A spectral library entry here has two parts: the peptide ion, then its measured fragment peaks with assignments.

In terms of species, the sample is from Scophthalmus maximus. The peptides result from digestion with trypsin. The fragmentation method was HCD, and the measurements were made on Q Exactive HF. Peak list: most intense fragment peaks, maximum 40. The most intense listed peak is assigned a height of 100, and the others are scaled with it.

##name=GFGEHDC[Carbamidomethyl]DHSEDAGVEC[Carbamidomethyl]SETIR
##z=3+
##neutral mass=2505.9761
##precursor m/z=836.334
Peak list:
110.071, int 23 (imm. H)
175.119, int 16 (y1)
177.102, int 30 (a2)
262.119, int 14 (b3)
514.189, int 31
528.182, int 26 (b9^2+)
549.197, int 16
562.698, int 14 (b10-H2O^2+)
571.703, int 30 (b10^2+)
605.324, int 23 (y5)
627.213, int 27 (b11-H2O^2+)
636.219, int 27 (b11^2+)
636.729, int 14
693.738, int 87 (b12^2+)
715.260, int 14
729.255, int 64 (b13^2+)
748.763, int 13 (b14-H2O^2+)
757.765, int 90 (b14^2+)
765.357, int 54 (y6)
768.300, int 18 (y20^3+)
793.300, int 25
807.292, int 29 (b15^2+)
819.373, int 15
824.661, int 15
827.444, int 14
827.883, int 17
830.335, int 64 (parent-H2O^3+)
871.828, int 15 (b16^2+)
894.399, int 100 (y7)
990.393, int 14 (y17^2+)
993.471, int 28 (y8)
1050.490, int 73 (y9)
1058.933, int 19 (y18^2+)
1059.409, int 28
1121.527, int 43 (y10)
1151.955, int 18 (y20^2+)
1236.553, int 34 (y11)
1365.591, int 21 (y12)
1452.619, int 18 (y13)
1453.642, int 13
Confidence in the match: very strong, 99%

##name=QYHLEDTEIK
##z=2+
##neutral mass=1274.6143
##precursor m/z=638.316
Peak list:
110.071, int 27 (imm. H)
120.080, int 10
129.102, int 42 (y1-H2O)
130.086, int 16 (y1-NH3)
136.076, int 23 (imm. Y)
147.113, int 45 (y1)
157.133, int 16
175.119, int 23
200.140, int 17
207.113, int 21
235.108, int 27
260.197, int 36 (y2)
264.135, int 15 (a2)
274.119, int 11 (b2-H2O)
412.161, int 18 (b3-NH3)
429.187, int 14 (b3)
490.284, int 16 (y4)
492.754, int 37 (y8^2+)
526.215, int 16
565.711, int 19
620.803, int 14
629.309, int 62 (parent-H2O^2+)
629.806, int 100 (parent-NH3^2+)
662.355, int 11
725.307, int 9
726.309, int 11
730.343, int 13
733.384, int 16
734.360, int 25 (y6)
769.315, int 11 (b6-NH3)
847.442, int 28 (y7)
861.429, int 9
886.402, int 12
943.430, int 29
984.505, int 29 (y8)
998.425, int 18 (b8-H2O)
999.407, int 19 (b8-NH3)
1016.439, int 11 (b8)
1042.503, int 12
1091.493, int 13
Confidence in the match: very strong, 99%